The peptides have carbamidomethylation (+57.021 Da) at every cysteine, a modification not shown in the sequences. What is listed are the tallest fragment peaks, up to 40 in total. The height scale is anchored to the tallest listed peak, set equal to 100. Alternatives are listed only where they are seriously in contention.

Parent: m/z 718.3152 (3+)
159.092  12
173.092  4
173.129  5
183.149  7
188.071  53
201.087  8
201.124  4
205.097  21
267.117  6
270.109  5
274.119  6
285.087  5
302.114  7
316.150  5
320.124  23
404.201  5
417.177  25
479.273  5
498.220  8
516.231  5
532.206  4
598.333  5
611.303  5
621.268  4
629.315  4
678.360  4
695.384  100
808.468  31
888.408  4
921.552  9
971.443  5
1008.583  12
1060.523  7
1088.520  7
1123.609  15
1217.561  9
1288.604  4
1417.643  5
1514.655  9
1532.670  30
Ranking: {"EEERSKETVEAEDPGFDW": "very likely, 90%"}
PTMs: none
Chemical formula: C92H133N23O37
Calculated mass: 2151.9233 Da
Share of listed intensity explained: 36%
Order taken from the database: E1-E7, T8-V9, P14-F16
Interpreted peaks:
imm W: 159.092
y1: 205.097
internal-DPG: 270.109
y2-H2O: 302.114
y2: 320.124
internal-DPGF: 417.177
y5: 621.268
b7: 888.408
b8-H2O: 971.443
a9: 1060.523
b9: 1088.520
b10: 1217.561
b11: 1288.604
b12: 1417.643
b13-H2O: 1514.655
b13: 1532.670

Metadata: organism=Caenorhabditis elegans. Conditions of this sample: strain: syp-4::ha(ie29); gfp::cosa-1(meIs8); genotype: HA-tagged SYP-4, GFP-tagged COSA-1; material: meiotic nuclei from germline; time: young adult (48 hours after L1); medium: peptone-enriched nematode growth medium with E. coli OP50; treatment: bait: anti-HA antibody (SYP-4::HA); extract: anti-HA immunoprecipitation, in-gel digestion. The sample was digested using chymotrypsin.